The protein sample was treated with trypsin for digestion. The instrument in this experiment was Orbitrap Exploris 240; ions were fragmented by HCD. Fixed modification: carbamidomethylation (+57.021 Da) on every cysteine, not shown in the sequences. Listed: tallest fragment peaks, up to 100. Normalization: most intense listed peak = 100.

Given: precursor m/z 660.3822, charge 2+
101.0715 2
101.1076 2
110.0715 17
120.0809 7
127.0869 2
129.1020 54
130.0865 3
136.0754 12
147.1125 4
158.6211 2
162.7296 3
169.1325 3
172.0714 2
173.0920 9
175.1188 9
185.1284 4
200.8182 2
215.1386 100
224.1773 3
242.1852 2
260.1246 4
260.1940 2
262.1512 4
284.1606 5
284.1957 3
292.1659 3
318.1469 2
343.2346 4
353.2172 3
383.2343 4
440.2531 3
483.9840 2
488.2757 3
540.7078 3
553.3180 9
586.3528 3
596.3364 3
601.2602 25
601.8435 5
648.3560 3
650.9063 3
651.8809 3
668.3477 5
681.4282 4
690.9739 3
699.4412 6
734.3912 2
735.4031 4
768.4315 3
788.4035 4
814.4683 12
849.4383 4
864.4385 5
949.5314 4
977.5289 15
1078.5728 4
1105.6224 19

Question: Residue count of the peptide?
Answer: 11 residues.

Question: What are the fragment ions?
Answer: 215.1386 y2 +PV | 343.2346 y3 +K | 949.5314 y8 | 1078.5728 y9 +E | 596.3364 y10 2+ +L | 242.1852 b2 +KL | 586.3528 b5 +ESK | 699.4412 b6 +L | 814.4683 b7 +D | 977.5289 b8 +Y | 1105.6224 b9 +K | 553.3180 b9 2+ | 601.8435 b10 2+ +P | 224.1773 b2-H2O | 353.2172 b3-H2O | 440.2531 b4-H2O | 681.4282 b6-H2O | 101.1076 a1 | 651.8809 p-NH3 2+ | 292.1659 internal-YK | 136.0754 immonium Y

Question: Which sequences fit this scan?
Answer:
#1 KLESKLDYKPV | 0.99

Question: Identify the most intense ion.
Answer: At m/z 215.1386: y2, corresponding to the last 2 residues (PV), charge 1+.